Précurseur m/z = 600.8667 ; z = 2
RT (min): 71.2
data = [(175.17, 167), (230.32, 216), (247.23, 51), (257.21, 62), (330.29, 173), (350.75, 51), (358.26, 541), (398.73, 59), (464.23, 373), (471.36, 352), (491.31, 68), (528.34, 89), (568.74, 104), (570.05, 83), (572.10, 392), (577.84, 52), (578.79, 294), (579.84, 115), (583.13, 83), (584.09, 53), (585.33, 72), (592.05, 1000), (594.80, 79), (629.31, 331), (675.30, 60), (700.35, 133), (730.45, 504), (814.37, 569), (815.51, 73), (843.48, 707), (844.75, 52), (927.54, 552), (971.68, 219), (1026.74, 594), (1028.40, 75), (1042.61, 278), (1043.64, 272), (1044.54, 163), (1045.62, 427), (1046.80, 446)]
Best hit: [TMT6plex]-QLTGANLVR 99%
Formula: C49[13C]4H94N15[15N]O15
Calculated monoisotopic mass: 1199.7189 Da
Precursor mass error: -0.1 ppm
Intensity explained: 62%
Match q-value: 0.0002
Taxon: Paratrimastix pyriformis
Order not fixed by the main ion series: G4-A5
Ions assigned: 175.17 (y_1), 257.21 (y_2-NH3), 330.29 (a_1), 358.26 (b_1), 471.36 (b_2), 572.10 (y_5 or b_3), 592.05 (precursor-H2O 2+), 629.31 (y_6), 700.35 (b_5), 730.45 (y_7), 814.37 (b_6), 815.51 (b_6 isotope), 843.48 (y_8), 927.54 (b_7), 1026.74 (b_8)

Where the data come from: The biological material was derived from Paratrimastix pyriformis. Recorded for this sample: material: cells; tmt channels: differential centrifugation subcellular fractions (LOPIT). The sample was digested using trypsin. Instrument and fragmentation method: Orbitrap Fusion, CID. Fragment m/z values are accurate only to about 0.5.